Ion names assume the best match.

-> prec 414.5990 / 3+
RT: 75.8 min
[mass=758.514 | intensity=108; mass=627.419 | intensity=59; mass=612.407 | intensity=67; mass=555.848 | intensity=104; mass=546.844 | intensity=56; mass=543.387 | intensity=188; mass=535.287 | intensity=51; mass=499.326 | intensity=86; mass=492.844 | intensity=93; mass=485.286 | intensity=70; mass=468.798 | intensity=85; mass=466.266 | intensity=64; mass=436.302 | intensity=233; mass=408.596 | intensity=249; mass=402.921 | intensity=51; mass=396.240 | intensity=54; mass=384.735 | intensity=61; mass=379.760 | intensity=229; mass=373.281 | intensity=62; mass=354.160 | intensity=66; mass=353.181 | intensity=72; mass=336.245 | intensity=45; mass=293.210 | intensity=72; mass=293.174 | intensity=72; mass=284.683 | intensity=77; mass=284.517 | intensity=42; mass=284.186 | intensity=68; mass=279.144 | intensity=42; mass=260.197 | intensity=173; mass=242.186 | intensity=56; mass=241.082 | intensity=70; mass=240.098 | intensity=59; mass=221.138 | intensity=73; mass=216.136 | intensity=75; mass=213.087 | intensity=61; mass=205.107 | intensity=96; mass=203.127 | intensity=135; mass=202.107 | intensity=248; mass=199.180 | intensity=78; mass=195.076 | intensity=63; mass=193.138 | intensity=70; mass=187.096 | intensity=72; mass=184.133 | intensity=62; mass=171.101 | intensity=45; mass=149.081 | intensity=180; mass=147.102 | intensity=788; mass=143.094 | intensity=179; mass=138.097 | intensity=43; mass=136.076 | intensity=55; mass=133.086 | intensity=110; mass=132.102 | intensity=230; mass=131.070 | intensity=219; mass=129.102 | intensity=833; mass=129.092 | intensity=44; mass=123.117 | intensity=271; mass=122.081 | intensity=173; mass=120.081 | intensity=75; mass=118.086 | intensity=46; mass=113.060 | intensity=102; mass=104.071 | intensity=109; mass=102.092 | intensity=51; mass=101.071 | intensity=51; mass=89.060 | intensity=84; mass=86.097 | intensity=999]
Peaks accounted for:
| m/z | ion |
|---|---|
| 86.097 | imm L/I |
| 408.596 | prec-H2O^3+ |
| 436.302 | y8^2+ |
| 132.102 | y1 |
| 379.760 | y7^2+ |
| 543.387 | y5 |
| 260.197 | y2 |
| 758.514 | y7 |
| 555.848 | b10^2+ |
| 492.844 | y9^2+ |
| 353.181 | b3-H2O |
| 241.082 | b2-NH3 |
| 466.266 | b4-H2O |
| 373.281 | y3 |
| 240.098 | b2-H2O |
| 546.844 | b10-H2O^2+ |
| 242.186 | y2-H2O |
| 101.071 | a1 |
| 336.245 | y6^2+ |
Peptide call: QELLSKGLIKL
Probability correct: 99%
Modifications: none; Monoisotopic mass: 1240.7755 Da; Matched intensity: 37%; Bond coverage: 8 of 10; Protein's organism: Homo sapiens; Precursor neutral mass: 1240.775 Da; Order not fixed by the main ion series: Q1-E2, G7-L8

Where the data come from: The sample was taken from Homo sapiens. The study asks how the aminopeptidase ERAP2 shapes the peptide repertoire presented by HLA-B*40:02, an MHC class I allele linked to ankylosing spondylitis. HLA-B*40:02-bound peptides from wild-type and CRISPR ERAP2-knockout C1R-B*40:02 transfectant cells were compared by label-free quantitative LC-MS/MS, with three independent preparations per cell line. Sample conditions: strain: HMy2.C1R transfected with HLA-B*40:02; material: B lymphoblastoid cells; extract: HLA class I-bound peptides (W6/32 immunoaffinity, acid elution). No enzymatic digestion preceded the measurement of these peptides. Measured on Q Exactive (HCD).